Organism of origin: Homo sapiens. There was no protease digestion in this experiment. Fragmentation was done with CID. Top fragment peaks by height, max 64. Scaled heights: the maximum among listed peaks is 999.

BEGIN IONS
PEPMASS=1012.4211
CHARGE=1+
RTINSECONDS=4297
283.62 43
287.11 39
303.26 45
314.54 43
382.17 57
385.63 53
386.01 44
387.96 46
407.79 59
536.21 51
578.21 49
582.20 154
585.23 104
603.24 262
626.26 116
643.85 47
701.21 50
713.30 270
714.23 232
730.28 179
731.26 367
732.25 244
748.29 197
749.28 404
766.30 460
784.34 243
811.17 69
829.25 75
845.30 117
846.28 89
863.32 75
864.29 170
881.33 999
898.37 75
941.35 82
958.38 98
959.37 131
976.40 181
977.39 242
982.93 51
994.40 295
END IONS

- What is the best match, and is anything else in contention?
  1. NNASTDYDL: 99%

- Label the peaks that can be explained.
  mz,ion
585.23,b6-H2O
603.24,b6
626.26,y5
713.30,y6
748.29,b7-H2O
749.28,b7-NH3
766.30,b7
784.34,y7
863.32,b8-H2O
864.29,b8-NH3
881.33,b8
898.37,y8
994.40,parent-H2O